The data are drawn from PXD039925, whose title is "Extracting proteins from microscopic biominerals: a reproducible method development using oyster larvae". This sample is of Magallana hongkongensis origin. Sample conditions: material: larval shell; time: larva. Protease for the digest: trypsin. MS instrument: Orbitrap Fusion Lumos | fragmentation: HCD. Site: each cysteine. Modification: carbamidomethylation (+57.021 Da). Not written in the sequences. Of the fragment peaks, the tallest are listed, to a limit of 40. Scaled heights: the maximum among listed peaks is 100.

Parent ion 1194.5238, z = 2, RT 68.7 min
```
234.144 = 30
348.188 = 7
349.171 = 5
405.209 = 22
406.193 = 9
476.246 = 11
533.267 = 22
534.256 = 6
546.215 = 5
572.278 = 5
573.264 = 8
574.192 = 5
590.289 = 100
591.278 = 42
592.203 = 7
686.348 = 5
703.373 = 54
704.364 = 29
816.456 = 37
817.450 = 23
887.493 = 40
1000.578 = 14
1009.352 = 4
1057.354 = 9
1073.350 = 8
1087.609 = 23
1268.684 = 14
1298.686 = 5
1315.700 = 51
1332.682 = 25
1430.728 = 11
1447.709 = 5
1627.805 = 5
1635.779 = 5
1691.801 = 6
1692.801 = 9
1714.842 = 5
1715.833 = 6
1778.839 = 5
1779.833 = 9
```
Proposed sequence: GSASSGM[+31.9898]SGGM[+15.9949]DPMSLALLGGAGNSK
Confidence in the match: favoured, 80%
Other possibilities: none close
Assignments:
```
234.144 = 30 y2+
348.188 = 7 y3+
349.171 = 5 none
405.209 = 22 y4+
406.193 = 9 none
476.246 = 11 y5+
533.267 = 22 y6+
534.256 = 6 none
546.215 = 5 none
572.278 = 5 y7-H2O+
573.264 = 8 y7-NH3+
574.192 = 5 none
590.289 = 100 y7+
591.278 = 42 none
592.203 = 7 b7-H2O+
686.348 = 5 y8-NH3+
703.373 = 54 y8+
704.364 = 29 none
816.456 = 37 y9+
817.450 = 23 none
887.493 = 40 y10+
1000.578 = 14 y11+
1009.352 = 4 b12-CH4SO+
1057.354 = 9 none
1073.350 = 8 b12+
1087.609 = 23 y12+
1268.684 = 14 none
1298.686 = 5 y14-NH3+
1315.700 = 51 y14+
1332.682 = 25 none
1430.728 = 11 y15+
1447.709 = 5 none
1627.805 = 5 y18-CH4SO+
1635.779 = 5 none
1691.801 = 6 y18+
1692.801 = 9 y18+ isotope
1714.842 = 5 y19-CH4SO+
1715.833 = 6 y19-CH4SO+ isotope
1778.839 = 5 y19+
1779.833 = 9 y19+ isotope
```